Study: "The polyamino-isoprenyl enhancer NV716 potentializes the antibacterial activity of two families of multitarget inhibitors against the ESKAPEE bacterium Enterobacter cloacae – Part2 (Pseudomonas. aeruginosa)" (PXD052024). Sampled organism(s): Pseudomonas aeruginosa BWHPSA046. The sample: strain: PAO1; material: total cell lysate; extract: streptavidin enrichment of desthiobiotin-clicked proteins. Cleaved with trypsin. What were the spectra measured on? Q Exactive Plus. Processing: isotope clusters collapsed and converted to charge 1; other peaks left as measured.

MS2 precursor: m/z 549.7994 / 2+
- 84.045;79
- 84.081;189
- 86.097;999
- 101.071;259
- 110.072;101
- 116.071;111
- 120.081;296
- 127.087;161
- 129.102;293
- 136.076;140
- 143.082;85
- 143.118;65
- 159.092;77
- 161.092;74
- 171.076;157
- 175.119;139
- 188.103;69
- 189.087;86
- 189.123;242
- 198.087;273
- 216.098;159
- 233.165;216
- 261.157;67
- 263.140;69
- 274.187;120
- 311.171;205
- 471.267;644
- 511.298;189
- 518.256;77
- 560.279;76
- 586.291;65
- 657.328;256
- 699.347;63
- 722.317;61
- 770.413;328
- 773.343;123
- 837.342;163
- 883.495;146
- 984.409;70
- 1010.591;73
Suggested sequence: (cam)-ASILADPAGAR
Reliability: 0.70
Other contenders: something else 0.30
Fragment assignments: 86.097: L/I immonium, 101.071: a1, 175.119: y1, 188.103: a2, 198.087: b2-H2O, 216.098: b2, 311.171: b3-H2O, 471.267: y5, 586.291: y6, 657.328: y7, 770.413: y8, 883.495: y9